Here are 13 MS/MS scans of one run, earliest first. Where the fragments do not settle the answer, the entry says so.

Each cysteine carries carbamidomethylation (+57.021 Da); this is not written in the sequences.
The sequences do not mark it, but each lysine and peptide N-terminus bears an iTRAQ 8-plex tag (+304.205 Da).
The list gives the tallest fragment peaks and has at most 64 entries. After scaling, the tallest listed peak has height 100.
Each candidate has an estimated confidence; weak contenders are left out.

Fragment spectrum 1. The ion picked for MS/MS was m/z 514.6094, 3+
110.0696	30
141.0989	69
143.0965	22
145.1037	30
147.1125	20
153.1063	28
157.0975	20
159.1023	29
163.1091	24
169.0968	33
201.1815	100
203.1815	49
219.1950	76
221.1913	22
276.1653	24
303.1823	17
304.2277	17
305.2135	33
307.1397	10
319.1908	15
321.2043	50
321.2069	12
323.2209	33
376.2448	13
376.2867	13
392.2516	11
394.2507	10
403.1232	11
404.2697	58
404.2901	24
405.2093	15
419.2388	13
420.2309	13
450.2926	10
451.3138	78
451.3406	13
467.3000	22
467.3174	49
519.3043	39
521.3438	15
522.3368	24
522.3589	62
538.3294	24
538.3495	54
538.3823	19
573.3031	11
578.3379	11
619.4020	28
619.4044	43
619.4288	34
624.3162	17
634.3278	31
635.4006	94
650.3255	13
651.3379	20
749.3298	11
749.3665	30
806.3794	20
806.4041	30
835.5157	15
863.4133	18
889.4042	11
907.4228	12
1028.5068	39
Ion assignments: nothing assigned
Call: not identified

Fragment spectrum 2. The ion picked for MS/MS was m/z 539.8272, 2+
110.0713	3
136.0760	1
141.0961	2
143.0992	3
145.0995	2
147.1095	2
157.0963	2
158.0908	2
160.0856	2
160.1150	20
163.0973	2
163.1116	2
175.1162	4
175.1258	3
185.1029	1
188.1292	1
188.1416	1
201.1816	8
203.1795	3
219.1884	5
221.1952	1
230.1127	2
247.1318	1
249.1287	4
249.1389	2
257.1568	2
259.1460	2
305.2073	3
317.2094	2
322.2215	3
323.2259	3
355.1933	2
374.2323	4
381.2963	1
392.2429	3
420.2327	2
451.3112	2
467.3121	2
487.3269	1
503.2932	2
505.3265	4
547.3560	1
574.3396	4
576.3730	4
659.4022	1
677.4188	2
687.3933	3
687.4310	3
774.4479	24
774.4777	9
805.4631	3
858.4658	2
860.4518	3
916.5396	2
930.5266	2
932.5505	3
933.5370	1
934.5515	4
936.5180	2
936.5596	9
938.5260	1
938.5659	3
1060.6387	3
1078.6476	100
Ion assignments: {"y1-NH3": 158.09, "y1": 175.12, "y2-NH3": 257.16, "b1": 392.24, "b2-H2O": 487.33, "y4": 503.29, "b2": 505.33, "y5": 574.34, "b3": 576.37, "b4-H2O": 659.40, "b4": 677.42, "b5": 805.46, "precursor": 1078.65}
Call: SLATQVR (confidence 0.80)

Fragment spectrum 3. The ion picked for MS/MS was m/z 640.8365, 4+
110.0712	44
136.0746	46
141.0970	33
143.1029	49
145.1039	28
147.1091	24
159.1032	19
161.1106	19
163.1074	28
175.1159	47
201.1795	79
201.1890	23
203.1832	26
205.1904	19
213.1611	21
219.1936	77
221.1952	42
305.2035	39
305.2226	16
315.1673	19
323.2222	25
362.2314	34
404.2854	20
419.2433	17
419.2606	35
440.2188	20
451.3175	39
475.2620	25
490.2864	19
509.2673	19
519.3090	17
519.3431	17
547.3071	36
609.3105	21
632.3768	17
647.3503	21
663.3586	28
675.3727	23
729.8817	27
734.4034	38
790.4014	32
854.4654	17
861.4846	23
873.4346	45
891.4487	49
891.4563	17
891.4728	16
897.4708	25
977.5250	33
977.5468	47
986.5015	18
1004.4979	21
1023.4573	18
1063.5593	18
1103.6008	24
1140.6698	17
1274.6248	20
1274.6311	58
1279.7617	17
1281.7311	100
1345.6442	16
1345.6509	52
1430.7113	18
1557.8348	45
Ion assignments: nothing assigned
Call: no confident match

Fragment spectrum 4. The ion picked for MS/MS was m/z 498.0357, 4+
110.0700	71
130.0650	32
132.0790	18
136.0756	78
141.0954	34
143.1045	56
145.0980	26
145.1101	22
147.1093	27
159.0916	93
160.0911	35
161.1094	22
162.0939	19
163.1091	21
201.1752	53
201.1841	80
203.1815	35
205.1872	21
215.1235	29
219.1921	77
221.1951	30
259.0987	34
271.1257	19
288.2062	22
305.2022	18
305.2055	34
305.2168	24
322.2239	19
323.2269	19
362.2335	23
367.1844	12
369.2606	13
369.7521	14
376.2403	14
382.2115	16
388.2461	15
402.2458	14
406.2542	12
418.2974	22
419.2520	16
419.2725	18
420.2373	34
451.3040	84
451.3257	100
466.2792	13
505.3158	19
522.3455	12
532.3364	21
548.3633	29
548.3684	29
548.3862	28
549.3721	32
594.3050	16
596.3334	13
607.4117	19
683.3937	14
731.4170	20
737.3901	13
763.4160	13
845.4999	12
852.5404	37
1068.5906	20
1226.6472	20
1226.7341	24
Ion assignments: {"b1": 406.25, "y1": 451.33, "y2": 607.41, "y10^2": 683.39}
Call: TAFGADIDSSLRK (confidence 0.25)

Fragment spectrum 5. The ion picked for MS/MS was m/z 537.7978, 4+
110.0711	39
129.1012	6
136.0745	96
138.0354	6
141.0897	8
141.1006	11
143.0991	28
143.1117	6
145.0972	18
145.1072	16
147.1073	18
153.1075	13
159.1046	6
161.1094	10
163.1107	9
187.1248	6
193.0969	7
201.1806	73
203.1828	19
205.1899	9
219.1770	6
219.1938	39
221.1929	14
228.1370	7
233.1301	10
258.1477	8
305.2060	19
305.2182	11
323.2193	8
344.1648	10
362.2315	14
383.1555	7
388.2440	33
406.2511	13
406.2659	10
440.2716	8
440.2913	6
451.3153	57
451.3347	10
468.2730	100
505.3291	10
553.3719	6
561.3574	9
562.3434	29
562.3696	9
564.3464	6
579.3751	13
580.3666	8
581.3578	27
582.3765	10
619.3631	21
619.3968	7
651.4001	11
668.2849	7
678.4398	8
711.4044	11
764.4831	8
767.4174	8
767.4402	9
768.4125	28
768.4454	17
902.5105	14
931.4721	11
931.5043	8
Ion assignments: {"imm. H": 110.07, "b1": 406.27, "y1": 451.32, "b2": 505.33, "y2-H2O": 562.34, "y2": 580.37, "b3": 619.36, "y3": 651.40, "y4": 764.48}
Call: TVNVNGINMHIAEK (confidence 0.55)

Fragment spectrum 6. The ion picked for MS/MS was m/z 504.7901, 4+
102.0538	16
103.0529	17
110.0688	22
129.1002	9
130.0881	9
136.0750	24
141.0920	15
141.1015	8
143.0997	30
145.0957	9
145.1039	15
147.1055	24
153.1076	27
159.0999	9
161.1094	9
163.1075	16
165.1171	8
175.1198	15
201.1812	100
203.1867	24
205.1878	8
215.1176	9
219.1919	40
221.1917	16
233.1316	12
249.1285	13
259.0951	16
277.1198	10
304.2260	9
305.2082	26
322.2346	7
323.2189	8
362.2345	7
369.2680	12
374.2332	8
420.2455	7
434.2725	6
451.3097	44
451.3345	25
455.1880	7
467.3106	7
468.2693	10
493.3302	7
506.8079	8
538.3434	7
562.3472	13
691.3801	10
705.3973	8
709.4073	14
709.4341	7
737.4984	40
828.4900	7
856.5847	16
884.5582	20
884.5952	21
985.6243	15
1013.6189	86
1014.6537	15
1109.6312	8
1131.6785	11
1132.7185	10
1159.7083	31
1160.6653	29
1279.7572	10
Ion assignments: {"imm. E": 102.05, "b2-NH3^2": 434.27, "y1": 451.31, "y2-H2O": 562.35, "y3-H2O": 691.38, "y3": 709.41, "b1": 737.50, "a2": 856.58, "b2": 884.60, "a3": 985.62, "b3": 1013.62, "b4": 1160.67}
Call: KFEFFEEK (confidence 0.45)

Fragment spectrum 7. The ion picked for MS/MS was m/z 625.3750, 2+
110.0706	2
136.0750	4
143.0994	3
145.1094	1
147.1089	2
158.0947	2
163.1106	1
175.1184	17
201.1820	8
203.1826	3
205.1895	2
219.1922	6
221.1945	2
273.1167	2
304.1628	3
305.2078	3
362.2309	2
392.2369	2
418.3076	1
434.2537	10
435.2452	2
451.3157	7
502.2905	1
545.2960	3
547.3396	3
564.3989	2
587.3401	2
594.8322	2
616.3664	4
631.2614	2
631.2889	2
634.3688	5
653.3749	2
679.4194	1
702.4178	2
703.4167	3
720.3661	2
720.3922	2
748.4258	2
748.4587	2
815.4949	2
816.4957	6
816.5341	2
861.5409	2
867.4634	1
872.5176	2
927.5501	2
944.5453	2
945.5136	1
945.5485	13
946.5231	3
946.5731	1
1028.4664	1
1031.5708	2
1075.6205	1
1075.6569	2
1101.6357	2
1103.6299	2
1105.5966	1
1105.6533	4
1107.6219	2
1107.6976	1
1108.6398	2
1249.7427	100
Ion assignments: nothing assigned
Call: none found

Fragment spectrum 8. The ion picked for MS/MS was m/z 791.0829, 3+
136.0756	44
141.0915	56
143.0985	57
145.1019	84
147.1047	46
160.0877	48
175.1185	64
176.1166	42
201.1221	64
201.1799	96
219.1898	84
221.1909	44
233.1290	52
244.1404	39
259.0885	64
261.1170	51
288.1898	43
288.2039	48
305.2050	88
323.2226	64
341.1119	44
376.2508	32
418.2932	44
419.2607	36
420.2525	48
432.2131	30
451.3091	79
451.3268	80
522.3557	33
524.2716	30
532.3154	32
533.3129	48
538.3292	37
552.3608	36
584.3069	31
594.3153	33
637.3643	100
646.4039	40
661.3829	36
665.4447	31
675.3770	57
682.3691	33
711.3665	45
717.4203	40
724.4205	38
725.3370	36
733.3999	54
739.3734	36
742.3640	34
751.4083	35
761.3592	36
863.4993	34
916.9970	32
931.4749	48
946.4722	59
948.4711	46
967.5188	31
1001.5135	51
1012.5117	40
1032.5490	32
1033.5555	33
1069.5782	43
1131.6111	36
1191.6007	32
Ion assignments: nothing assigned
Call: unassigned

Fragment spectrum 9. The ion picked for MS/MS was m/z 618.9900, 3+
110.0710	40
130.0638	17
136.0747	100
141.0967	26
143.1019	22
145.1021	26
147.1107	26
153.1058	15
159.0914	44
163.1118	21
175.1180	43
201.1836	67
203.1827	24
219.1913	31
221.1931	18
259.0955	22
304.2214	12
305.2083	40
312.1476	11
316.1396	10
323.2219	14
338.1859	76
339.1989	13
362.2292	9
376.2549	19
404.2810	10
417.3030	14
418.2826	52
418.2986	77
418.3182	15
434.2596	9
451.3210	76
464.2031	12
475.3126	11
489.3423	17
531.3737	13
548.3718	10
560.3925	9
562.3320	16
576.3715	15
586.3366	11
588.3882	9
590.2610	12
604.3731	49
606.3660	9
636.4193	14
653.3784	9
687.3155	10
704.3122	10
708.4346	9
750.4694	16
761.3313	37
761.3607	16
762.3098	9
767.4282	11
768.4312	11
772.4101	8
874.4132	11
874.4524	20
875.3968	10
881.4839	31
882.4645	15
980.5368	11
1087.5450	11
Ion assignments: {"imm. H": 110.07, "imm. Y": 136.07, "imm. W": 159.09, "y1": 175.12, "y2": 338.19, "b1": 418.30, "a2": 576.37, "y4": 590.26, "b2": 604.37, "y5": 704.31, "y6": 761.33, "b3": 767.43, "b3 iso1": 768.43, "y7": 874.41, "b4": 881.48, "b5": 980.54, "y9": 1087.55}
Call: IWYNVLGNHDYR picked at isotope +1 (confidence 0.90)
Theoretical neutral mass: 1852.9527 Da

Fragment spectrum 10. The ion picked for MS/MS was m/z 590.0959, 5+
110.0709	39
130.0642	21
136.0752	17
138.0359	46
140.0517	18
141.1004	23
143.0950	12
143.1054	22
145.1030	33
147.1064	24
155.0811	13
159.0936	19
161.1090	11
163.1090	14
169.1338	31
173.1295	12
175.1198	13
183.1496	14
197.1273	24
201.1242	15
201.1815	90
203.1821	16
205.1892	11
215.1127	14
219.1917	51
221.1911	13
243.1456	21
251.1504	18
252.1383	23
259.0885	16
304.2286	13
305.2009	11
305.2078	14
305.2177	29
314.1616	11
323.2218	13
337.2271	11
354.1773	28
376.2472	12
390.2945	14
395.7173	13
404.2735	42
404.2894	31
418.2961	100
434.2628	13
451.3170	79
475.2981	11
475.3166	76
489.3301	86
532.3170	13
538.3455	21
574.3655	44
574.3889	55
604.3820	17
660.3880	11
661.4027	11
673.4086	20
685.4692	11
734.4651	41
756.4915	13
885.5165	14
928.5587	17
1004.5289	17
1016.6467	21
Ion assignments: nothing assigned
Call: none found

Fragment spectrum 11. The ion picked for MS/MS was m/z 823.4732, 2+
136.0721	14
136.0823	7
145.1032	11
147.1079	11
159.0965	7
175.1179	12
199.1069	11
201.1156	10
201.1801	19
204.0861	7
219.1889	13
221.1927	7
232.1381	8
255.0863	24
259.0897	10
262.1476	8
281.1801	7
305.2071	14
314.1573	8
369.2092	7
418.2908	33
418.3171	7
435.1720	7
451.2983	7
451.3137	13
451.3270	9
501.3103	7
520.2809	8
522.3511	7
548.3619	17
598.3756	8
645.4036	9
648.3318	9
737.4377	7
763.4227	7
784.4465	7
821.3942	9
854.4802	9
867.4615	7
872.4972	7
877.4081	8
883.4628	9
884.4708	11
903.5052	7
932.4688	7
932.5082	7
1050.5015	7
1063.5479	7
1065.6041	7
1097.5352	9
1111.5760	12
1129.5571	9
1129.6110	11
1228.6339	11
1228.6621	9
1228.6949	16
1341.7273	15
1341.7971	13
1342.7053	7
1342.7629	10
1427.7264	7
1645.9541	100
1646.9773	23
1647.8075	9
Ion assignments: {"y1": 175.12, "y2": 232.14, "b1": 418.29, "y5": 501.31, "y8-H2O": 854.48, "y8": 872.50, "b5": 903.51, "y10-H2O": 1111.58, "y10": 1129.56, "y11": 1228.66}
Call: IVQEELEAVVGR (confidence 0.85)
Theoretical neutral mass: 1644.9353 Da
Species: Arachis hypogaea

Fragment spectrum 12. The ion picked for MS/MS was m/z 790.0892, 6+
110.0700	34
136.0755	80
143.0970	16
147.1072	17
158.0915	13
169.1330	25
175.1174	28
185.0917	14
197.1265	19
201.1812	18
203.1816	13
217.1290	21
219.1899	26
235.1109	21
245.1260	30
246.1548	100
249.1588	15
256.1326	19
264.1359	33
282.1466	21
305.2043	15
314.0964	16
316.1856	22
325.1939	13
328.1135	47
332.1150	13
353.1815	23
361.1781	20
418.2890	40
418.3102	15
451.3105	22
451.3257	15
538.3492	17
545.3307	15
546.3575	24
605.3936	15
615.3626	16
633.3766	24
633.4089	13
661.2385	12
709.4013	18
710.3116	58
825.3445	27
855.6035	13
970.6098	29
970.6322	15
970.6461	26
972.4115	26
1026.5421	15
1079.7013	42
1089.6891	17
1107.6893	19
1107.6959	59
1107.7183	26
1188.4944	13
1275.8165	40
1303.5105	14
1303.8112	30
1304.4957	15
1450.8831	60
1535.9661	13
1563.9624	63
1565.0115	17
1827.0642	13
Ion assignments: nothing assigned
Call: no reliable match

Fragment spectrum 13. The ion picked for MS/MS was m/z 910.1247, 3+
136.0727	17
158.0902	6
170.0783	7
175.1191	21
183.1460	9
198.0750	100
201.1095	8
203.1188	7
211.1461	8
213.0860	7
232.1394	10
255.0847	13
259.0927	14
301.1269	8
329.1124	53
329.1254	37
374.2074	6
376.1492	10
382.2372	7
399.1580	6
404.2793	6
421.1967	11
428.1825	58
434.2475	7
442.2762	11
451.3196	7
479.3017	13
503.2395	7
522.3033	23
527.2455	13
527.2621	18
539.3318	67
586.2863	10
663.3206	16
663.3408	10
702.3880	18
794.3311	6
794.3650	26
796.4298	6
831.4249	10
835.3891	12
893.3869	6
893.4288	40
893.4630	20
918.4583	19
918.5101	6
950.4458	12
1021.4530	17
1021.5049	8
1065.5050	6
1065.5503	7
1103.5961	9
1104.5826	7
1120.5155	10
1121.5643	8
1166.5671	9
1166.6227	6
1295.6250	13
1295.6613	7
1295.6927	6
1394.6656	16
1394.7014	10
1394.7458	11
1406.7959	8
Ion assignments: {"y1-NH3": 158.09, "y1": 175.12, "y5": 663.34, "b5": 893.43, "y17^2": 918.46, "b6": 950.45, "b7": 1021.50}
Call: MEEAQGAVLIASTTMNNLDLM[+15.9949]R (confidence 0.15) / TVECVTAHSGSPERCNTSK (confidence 0.15)
Likely interfering peptide: ENDMVPLYETLVADSVLDMDR/3 at m/z 910.45, with b3 663.32, y7 835.39, y9 1021.45, y10 1120.52

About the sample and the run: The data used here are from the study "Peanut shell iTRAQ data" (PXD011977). The sample analysed here came from Arachis hypogaea. Conditions of this sample: run type: fraction series; material: shell; extract: high-pH reversed-phase peptide fraction; itraq channels: mixed treatment conditions. The peptides come from proteins digested with trypsin. The data come from TripleTOF 5600.